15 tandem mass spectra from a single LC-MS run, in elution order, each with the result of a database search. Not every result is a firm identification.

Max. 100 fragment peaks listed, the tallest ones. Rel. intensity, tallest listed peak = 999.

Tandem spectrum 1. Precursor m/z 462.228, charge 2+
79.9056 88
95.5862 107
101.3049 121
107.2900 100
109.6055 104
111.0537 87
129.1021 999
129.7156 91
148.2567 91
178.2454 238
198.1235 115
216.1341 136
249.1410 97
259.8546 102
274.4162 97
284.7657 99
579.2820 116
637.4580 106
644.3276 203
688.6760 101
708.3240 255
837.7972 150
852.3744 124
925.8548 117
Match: KSEVM[Oxidation]AAAT (tentative)
Peak assignments:
mz,ion
198.12,b2-18
216.13,b2
579.28,y6
644.33,y7-64
708.32,y7

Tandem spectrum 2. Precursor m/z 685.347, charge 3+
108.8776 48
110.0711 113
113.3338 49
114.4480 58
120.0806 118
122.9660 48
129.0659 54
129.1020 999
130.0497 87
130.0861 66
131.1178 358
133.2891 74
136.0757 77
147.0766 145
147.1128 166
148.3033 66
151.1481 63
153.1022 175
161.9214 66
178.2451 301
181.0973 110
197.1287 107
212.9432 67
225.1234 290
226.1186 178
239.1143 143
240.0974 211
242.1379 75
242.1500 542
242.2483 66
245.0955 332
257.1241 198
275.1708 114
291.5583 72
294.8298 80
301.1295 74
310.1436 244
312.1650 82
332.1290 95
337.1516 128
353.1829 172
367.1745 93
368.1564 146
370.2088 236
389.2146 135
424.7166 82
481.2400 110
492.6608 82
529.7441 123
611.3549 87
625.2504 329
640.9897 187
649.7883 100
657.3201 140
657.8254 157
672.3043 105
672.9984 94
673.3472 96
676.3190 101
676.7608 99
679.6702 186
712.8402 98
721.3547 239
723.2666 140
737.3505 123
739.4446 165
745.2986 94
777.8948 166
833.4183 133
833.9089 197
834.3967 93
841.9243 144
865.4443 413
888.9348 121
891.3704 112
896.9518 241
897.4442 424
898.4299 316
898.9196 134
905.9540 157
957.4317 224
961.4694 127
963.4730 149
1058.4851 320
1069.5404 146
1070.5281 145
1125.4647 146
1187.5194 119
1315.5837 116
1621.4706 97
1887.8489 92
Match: KLQQQLQETGFKGEEM[Dioxidation]K (good)
Formula: C87H144N24O31S; Calculated mass: 2053.0150 Da; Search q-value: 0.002; Residues whose order the peaks leave open: L2-L6, G10-K12, G13-E15
Peak assignments:
mz,ion
120.08,immonium F
129.10,y1-18
130.09,y1-17
147.11,y1
310.14,y2
529.74,y9(2+)
625.25,y5
649.79,y11-17(2+)
679.67,precursor-17(3+)
739.44,b6
957.43,y8
963.47,y16(2+)
1058.49,y9
1187.52,y10
1315.58,y11

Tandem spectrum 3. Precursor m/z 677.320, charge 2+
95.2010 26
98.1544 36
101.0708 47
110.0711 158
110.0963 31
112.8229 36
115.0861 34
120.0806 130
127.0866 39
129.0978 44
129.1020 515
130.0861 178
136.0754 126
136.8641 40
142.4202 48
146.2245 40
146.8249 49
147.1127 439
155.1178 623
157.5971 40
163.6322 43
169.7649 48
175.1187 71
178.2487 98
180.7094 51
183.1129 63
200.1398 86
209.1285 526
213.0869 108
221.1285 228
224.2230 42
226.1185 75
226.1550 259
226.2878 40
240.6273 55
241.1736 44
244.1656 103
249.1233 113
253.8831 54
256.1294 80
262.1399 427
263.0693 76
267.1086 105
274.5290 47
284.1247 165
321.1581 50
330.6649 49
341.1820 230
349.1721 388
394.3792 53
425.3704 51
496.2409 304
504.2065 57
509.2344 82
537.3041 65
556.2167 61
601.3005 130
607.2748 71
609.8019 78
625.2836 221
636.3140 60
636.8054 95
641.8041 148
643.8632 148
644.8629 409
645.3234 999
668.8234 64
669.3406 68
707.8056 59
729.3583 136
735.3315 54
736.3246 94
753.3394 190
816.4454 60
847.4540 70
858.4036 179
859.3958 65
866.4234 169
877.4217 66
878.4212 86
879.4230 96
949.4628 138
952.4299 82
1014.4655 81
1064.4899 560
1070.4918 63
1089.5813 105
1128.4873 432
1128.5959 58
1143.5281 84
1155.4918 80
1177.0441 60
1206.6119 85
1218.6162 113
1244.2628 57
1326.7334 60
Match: [Delta:H(2)C(2)]-AKDM[Oxidation]LQEFSDK (good)
Calculated mass: 1352.6282 Da; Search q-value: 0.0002; Residues whose order the peaks leave open: A1-K2
Peak assignments:
mz,ion
101.07,immonium Q
120.08,immonium F
129.10,y1-18
130.09,y1-17
147.11,y1
209.13,b2-17
226.16,b2
262.14,y2
341.18,b3
349.17,y3
496.24,y4
537.30,b5-64
601.30,b5
607.27,y5-18
625.28,y5
645.32,precursor-64(2+)
729.36,b6
735.33,y6-18
753.34,y6
858.40,b7
866.42,y7
949.46,y8-64
1064.49,y9-64
1128.49,y9
1143.53,b10-64

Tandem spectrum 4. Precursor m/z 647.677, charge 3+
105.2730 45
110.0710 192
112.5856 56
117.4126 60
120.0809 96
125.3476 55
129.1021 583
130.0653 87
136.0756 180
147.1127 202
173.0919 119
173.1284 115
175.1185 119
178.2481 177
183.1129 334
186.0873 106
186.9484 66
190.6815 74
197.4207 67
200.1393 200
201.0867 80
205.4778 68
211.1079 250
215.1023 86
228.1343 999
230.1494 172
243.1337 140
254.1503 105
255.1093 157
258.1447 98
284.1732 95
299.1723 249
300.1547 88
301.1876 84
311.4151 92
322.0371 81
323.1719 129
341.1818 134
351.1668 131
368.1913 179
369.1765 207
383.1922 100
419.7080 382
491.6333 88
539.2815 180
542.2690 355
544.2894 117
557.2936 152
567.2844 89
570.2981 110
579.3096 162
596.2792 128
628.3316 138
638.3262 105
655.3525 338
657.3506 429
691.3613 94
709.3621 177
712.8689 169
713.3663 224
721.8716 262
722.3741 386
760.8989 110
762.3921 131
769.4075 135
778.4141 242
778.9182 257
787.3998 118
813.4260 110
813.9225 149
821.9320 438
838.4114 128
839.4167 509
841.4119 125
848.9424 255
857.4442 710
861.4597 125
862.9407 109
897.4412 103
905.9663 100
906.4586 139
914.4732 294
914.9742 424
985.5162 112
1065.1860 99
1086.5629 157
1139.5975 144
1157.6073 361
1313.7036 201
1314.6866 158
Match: LNASLEGVATKW[Oxidation]LGSNHK (fair)
Peak assignments:
mz,ion
110.07,immonium H
129.10,y1-18
147.11,y1
173.09,internal AT
186.09,internal NA
200.14,a2
211.11,b2-17
228.13,b2
230.15,internal TK
243.13,internal LE
258.14,internal LGS
284.17,y2
299.17,b3
300.15,internal LEG
301.19,internal ATK
368.19,b4-18
369.18,b4-17
542.27,y5
570.30,y10-18(2+)
579.31,y10(2+)
628.33,b6
638.33,y6-17
655.35,y6
657.35,y12(2+)
712.87,y13-18(2+)
713.37,y13-17(2+)
721.87,y13(2+)
722.37,y13(2+) 13C
769.41,y14-18(2+)
778.41,y14(2+)
778.92,y14(2+) 13C
813.43,y15-17(2+)
813.92,y15-17(2+) 13C
821.93,y15(2+)
839.42,y7-18
848.94,y16-17(2+)
857.44,y16(2+)
905.97,y17-17(2+)
914.47,y17(2+)
914.97,y17(2+) 13C
985.52,y8
1086.56,y9
1139.60,y10-18
1157.61,y10
1313.70,y12

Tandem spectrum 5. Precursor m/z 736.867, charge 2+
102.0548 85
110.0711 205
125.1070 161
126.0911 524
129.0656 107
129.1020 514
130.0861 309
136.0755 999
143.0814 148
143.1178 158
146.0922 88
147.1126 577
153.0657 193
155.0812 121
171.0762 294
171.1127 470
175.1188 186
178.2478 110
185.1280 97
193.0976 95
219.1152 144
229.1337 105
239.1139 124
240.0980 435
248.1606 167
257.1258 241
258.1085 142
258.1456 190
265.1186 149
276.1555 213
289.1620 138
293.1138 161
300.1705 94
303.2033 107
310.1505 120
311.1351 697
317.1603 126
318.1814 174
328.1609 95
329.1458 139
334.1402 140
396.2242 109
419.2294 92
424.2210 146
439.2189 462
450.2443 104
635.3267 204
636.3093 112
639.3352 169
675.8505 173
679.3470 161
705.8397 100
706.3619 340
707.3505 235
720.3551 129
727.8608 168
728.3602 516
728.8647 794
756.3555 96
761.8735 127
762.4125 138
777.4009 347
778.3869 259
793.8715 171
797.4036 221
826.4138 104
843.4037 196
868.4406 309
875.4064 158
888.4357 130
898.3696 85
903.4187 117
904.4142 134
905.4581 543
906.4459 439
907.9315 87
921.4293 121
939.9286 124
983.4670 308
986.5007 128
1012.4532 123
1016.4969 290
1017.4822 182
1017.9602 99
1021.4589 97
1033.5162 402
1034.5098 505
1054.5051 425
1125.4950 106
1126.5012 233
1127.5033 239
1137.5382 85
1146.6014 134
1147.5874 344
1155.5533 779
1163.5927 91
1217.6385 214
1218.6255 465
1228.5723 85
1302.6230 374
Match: [Acetyl]-KFTADASASIYEK (good)
Formula: C66H101N15O23; Calculated mass: 1471.7195 Da; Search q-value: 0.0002; Residues whose order the peaks leave open: S7-A8
Peak assignments:
mz,ion
102.05,immonium E
129.10,y1-18
130.09,y1-17
136.08,immonium Y
143.12,a1
147.11,y1
171.11,b1
258.11,internal ADA
258.15,y2-18
276.16,y2
300.17,b2-18
318.18,b2
419.23,b3
439.22,y3
639.34,y5
727.86,precursor-18(2+)
728.36,precursor-17(2+)
728.86,precursor-17(2+) 13C
797.40,y7
868.44,y8
903.42,b9-18
904.41,b9-18 13C
921.43,b9
983.47,y9
1016.50,b10-18
1017.48,b10-17
1034.51,b10
1054.51,y10
1137.54,y11-18
1155.55,y11
1302.62,y12

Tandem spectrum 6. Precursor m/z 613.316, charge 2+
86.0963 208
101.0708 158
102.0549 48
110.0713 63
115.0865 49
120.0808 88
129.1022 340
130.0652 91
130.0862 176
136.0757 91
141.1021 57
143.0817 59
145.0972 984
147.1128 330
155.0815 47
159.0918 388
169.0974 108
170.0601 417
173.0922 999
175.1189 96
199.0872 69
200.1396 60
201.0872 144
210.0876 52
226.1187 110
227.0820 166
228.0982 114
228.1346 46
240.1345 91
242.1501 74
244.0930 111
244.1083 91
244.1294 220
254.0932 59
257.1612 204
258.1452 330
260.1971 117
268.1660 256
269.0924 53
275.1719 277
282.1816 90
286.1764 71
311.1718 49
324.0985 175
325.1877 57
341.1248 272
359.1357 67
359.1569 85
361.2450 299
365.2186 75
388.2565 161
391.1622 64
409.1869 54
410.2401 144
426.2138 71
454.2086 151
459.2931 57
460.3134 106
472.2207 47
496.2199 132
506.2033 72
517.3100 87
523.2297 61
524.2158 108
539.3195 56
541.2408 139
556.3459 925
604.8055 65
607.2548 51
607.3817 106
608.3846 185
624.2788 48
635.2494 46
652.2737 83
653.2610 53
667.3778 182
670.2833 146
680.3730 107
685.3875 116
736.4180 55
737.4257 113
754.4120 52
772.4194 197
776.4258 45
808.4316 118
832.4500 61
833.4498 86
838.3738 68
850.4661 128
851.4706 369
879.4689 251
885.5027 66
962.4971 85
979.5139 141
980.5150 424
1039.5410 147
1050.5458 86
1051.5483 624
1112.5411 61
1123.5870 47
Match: WGN[Ammonia-loss]LSEPAIQK (fair)
Peak assignments:
mz,ion
86.10,immonium L/I
101.07,immonium Q
102.05,immonium E
129.10,y1-18
130.09,y1-17
147.11,y1
159.09,immonium W
244.11,b2
257.16,y2-18
258.15,y2-17
275.17,y2
282.18,internal PAI
324.10,b3-17
341.12,b3
388.26,y3
410.24,internal PAIQ
426.21,a4
454.21,b4
459.29,y4
523.23,b5-18
524.22,b5-17
539.32,y5-17
541.24,b5
556.35,y5
604.81,precursor-17(2+)
652.27,b6-18
653.26,b6-17
667.38,y6-18
670.28,b6
685.39,y6
754.41,y7-18
772.42,y7
838.37,b8
885.50,y8
1039.54,y10

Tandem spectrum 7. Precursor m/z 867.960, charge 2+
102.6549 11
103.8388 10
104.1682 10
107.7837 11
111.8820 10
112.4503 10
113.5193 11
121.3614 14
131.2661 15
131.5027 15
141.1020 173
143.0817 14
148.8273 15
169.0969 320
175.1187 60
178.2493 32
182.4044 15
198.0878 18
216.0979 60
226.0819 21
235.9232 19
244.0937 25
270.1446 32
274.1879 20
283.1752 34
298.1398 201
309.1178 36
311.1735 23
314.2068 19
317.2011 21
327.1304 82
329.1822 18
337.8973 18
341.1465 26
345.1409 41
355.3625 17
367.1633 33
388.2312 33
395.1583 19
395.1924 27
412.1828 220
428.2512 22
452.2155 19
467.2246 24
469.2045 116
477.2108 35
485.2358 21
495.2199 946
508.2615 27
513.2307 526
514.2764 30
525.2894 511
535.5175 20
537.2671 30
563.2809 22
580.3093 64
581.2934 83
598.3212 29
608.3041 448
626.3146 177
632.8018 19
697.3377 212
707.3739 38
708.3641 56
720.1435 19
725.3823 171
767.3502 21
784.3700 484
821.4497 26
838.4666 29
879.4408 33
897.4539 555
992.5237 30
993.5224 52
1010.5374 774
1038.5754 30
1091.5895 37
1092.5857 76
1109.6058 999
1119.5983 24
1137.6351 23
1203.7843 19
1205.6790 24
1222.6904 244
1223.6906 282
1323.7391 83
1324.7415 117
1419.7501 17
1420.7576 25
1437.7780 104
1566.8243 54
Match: [Delta:H(2)C(2)]-AAENTIVIISGDHNVR (good)
Calculated mass: 1733.9060 Da; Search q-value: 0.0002; Residues whose order the peaks leave open: A1-A2, G11-D12
Peak assignments:
mz,ion
141.10,a2
169.10,b2
175.12,y1
198.09,internal NT-18
216.10,internal NT
226.08,internal EN-18
244.09,internal EN
270.14,a3
274.19,y2
298.14,b3
311.17,internal NTI-18
314.21,internal TIV
327.13,internal ENT-18
329.18,internal NTI
345.14,internal ENT
388.23,y3
395.16,b4-17
412.18,b4
428.25,internal NTIV
485.24,a5
495.22,b5-18
508.26,y4-17
513.23,b5
525.29,y4
598.32,a6
608.30,b6-18
626.31,b6
697.34,y6
707.37,b7-18
725.38,b7
767.35,y7-17
784.37,y7
838.47,b8
879.44,y8-18
897.45,y8
992.52,y9-18
1010.54,y9
1038.58,b10
1091.59,y10-18
1092.59,y10-17
1109.61,y10
1222.69,y11
1223.69,y11 13C
1323.74,y12
1324.74,y12 13C
1420.76,y13-17
1437.78,y13
1566.82,y14

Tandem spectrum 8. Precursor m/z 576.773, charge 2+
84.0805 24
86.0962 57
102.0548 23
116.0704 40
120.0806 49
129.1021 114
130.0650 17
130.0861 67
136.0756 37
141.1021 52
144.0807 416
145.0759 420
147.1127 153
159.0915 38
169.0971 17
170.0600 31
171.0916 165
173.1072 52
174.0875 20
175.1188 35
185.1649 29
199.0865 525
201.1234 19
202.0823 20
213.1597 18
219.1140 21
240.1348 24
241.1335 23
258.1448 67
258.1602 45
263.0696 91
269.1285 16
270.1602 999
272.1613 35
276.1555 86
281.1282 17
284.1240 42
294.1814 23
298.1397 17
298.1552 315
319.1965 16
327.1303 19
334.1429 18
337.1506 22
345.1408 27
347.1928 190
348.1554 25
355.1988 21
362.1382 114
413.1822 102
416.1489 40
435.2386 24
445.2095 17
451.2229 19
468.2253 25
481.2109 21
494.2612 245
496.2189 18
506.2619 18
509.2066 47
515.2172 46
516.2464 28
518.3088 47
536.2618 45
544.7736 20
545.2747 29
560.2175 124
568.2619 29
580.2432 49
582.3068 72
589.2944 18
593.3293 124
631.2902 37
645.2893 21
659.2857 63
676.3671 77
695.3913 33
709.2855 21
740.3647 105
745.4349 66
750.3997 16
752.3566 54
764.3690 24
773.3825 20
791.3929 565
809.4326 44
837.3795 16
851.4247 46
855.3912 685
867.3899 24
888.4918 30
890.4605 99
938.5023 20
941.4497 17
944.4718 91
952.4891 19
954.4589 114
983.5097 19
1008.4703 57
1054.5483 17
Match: no peptide assigned

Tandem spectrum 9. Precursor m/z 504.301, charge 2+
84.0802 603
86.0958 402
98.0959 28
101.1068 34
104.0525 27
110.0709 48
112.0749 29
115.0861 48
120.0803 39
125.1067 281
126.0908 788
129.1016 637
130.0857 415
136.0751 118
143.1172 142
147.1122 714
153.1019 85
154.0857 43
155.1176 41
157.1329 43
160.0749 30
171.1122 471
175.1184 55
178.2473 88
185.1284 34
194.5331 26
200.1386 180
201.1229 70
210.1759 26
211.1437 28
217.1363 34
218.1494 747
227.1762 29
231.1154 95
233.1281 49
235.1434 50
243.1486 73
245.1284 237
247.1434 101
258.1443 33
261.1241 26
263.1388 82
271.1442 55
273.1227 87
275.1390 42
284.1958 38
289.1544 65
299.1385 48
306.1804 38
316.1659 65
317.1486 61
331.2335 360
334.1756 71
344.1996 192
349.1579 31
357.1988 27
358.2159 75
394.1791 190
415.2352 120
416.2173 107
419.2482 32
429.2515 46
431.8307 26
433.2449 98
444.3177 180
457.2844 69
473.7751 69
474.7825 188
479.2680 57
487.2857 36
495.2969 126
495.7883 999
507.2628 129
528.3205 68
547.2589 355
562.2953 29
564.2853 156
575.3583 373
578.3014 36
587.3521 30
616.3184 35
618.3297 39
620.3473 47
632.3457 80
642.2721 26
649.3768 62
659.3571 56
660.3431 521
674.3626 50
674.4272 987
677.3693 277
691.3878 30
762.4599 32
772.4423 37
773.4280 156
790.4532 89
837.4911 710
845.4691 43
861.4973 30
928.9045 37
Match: [Acetyl]-KYVMILAK (good)
Formula: C48H82N10O11S; Calculated mass: 1006.5885 Da; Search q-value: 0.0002; Residues whose order the peaks leave open: none
Peak assignments:
mz,ion
84.08,immonium K-17
86.10,immonium L/I
101.11,immonium K
104.05,immonium M
129.10,y1-18
130.09,y1-17
136.08,immonium Y
143.12,a1
147.11,y1
157.13,internal LA-28
171.11,b1
185.13,internal LA
200.14,y2-18
201.12,y2-17
218.15,y2
227.18,internal IL
231.12,internal VM
235.14,internal YV-28
263.14,internal YV
306.18,a2
316.17,b2-18
317.15,b2-17
331.23,y3
334.18,b2
344.20,internal VMI
358.22,internal MIL
394.18,internal YVM
415.24,b3-18
416.22,b3-17
419.25,y7(2+)
429.25,internal MILA
433.24,b3
444.32,y4
457.28,internal VMIL
495.30,precursor-18(2+)
495.79,precursor-17(2+)
507.26,internal YVMI
547.26,b4-17
564.29,b4
575.36,y5
649.38,a5
659.36,b5-18
660.34,b5-17
674.43,y6
677.37,b5
762.46,a6
772.44,b6-18
773.43,b6-17
790.45,b6
837.49,y7
861.50,b7

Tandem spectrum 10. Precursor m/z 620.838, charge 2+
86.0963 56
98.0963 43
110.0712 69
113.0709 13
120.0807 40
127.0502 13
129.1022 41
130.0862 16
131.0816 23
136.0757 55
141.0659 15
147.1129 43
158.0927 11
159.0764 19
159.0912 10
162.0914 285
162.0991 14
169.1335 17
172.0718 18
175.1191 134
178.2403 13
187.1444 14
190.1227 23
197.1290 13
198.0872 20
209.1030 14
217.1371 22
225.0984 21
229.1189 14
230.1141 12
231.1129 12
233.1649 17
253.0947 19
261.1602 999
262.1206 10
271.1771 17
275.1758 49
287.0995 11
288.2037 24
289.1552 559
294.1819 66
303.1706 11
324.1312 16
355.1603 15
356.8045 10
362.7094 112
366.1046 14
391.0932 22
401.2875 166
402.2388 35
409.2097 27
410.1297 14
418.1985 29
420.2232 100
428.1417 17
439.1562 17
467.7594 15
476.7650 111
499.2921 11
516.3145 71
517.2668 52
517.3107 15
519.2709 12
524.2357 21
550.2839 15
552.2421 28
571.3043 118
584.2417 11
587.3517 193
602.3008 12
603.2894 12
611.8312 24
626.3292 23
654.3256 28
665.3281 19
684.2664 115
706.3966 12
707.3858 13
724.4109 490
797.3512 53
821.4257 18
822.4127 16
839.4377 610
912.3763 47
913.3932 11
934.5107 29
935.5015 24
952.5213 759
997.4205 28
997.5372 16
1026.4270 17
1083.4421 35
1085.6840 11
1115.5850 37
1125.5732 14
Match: [Delta:H(2)C(2)]-VYIDHADILR (fair)
Peak assignments:
mz,ion
86.10,immonium L/I
98.10,a1
110.07,immonium H
136.08,immonium Y
158.09,y1-17
175.12,y1
209.10,internal HA
225.10,internal DH-28
229.12,internal ID
253.09,internal DH
261.16,a2
271.18,y2-17
288.20,y2
289.16,b2
294.18,y5(2+)
324.13,internal DHA
362.71,y6(2+)
401.29,y3
402.24,b3
420.22,y7(2+)
439.16,internal DHAD
467.76,y8-18(2+)
476.77,y8(2+)
499.29,y4-17
516.31,y4
517.27,b4
587.35,y5
611.83,precursor-18(2+)
626.33,a5
654.33,b5
706.40,y6-18
707.39,y6-17
724.41,y6
821.43,y7-18
822.41,y7-17
839.44,y7
934.51,y8-18
935.50,y8-17
952.52,y8
1115.59,y9

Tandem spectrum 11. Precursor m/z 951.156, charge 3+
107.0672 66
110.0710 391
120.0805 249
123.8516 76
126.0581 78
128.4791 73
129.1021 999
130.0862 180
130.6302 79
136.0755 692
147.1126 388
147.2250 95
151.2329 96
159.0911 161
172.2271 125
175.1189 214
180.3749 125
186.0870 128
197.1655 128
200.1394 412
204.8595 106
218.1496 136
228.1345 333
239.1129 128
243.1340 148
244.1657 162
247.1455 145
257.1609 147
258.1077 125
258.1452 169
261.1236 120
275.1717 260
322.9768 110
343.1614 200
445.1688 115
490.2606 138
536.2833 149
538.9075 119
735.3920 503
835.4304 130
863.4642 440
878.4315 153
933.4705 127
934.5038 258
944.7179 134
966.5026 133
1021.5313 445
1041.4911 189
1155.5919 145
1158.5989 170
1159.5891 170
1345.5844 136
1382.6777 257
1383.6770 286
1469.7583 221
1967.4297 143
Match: KIESNE[Methyl]YYLIDPLTHSAPYLTNGAK (speculative); alternatively KIE[Methyl]SNEYYLIDPLTHSAPYLTNGAK (speculative)
Peak assignments (top candidate):
mz,ion
110.07,immonium H
129.10,y1-18
130.09,y1-17
136.08,immonium Y
147.11,y1
200.14,y2-18
218.15,y2
239.11,internal TH
243.13,internal IE
257.16,y3-18
258.11,internal NE[Methyl]
258.15,y3-17
261.12,internal PY
275.17,y3
490.26,y5
536.28,internal PLTHS
735.39,y14(2+)
863.46,y8
878.43,b7
934.50,y9
1021.53,y10
1041.49,b8
1158.60,y11
1382.68,b11
1383.68,b11 13C
1469.76,y14

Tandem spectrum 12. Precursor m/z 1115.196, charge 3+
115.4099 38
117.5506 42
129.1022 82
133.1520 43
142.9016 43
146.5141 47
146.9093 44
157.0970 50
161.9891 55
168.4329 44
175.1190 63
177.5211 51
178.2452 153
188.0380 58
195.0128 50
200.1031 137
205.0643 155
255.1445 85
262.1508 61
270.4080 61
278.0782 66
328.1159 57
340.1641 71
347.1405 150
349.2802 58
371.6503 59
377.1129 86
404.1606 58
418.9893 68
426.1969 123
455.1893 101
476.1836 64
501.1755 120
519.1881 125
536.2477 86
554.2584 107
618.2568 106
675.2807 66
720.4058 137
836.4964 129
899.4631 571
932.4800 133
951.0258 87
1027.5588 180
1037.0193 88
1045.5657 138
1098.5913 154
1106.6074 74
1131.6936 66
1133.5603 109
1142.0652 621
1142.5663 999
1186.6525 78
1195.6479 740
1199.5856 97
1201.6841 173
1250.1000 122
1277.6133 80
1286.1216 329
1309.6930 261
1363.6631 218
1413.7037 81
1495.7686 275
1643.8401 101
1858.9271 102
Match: no reliable match

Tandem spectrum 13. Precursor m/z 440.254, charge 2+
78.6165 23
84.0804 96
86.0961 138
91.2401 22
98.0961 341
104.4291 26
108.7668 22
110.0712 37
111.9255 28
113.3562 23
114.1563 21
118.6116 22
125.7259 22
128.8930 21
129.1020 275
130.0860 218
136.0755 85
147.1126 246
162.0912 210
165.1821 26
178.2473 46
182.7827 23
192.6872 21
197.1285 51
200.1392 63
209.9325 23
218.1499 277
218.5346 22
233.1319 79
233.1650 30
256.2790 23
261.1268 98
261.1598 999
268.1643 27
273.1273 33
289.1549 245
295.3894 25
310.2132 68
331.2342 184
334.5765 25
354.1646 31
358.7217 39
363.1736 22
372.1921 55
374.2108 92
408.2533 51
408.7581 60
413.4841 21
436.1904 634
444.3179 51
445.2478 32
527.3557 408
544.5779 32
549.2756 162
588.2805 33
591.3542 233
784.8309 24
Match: [Delta:H(2)C(2)]-YVM[Oxidation]ILAK (good)
Calculated mass: 878.4936 Da; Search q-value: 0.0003; Residues whose order the peaks leave open: Y1-V2
Peak assignments:
mz,ion
84.08,immonium K-17
86.10,immonium L/I
129.10,y1-18
130.09,y1-17
136.08,immonium Y
147.11,y1
162.09,a1
200.14,y2-18
218.15,y2
233.13,internal M[Oxidation]I-28
261.13,internal M[Oxidation]I
261.16,a2
289.15,b2
331.23,y3
372.19,b3-64
374.21,internal M[Oxidation]IL
408.25,precursor-64(2+)
436.19,b3
444.32,y4
445.25,internal M[Oxidation]ILA
527.36,y5-64
549.28,b4
591.35,y5

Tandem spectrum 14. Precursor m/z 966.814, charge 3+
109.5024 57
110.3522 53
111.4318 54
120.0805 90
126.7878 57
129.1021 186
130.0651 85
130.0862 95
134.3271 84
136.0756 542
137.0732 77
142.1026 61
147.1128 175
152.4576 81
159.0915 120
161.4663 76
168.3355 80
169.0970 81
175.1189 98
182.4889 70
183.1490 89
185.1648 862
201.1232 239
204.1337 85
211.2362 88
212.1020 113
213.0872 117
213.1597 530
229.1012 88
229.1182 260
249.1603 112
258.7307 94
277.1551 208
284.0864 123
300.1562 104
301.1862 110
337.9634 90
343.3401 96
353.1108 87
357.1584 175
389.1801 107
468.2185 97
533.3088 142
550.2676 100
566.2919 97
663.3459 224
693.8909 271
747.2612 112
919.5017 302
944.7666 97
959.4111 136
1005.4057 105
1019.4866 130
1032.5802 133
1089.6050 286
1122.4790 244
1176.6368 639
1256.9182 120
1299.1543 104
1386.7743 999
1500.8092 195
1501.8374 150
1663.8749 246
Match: IVEGDDGC[Carbamidomethyl]LYIYNPLSGLNSK[Carbamidomethyl]SWLK (fair)
Peak assignments:
mz,ion
129.10,y1-18
130.09,y1-17
136.08,immonium Y
147.11,y1
159.09,immonium W
185.16,a2
201.12,internal LS
212.10,internal NP
213.16,b2
229.12,internal VE
249.16,internal LY-28
277.16,internal LY
533.31,y4
550.27,internal C[Carbamidomethyl]LYI
693.89,y12(2+)
919.50,y7
959.41,b9
1032.58,y8
1089.61,y9
1122.48,b10
1176.64,y10
1386.77,y12
1500.81,y13
1663.87,y14

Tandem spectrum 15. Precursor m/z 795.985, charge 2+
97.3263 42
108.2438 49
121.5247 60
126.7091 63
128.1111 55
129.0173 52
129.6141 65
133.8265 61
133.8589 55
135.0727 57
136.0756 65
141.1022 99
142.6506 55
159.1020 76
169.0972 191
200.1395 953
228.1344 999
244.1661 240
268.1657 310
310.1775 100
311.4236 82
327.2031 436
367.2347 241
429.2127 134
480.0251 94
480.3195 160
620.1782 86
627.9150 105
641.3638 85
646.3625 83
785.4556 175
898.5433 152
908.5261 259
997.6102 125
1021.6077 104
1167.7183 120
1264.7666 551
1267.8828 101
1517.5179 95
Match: NIVPAVVIWELLPK (firm)
Formula: C78H127N17O18; Calculated mass: 1589.9545 Da; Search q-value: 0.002; Residues whose order the peaks leave open: N1-I2, A5-V6, W9-L12, P13-K14
Peak assignments:
mz,ion
141.10,internal PA-28
169.10,internal PA
200.14,a2
228.13,b2
244.17,y2
268.17,internal VPA
310.18,b3-17
327.20,b3
367.23,internal VPAV
429.21,internal IWE
480.32,internal PAVVI
785.46,y6
898.54,y7
997.61,y8
1167.72,y10
1264.77,y11

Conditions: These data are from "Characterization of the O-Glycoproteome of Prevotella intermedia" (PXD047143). This one is from Prevotella intermedia ATCC 25611 = DSM 20706. Sample details: strain: ATCC 25611. Enzymatic digestion was performed using trypsin. The peptides were measured on Orbitrap Fusion Lumos.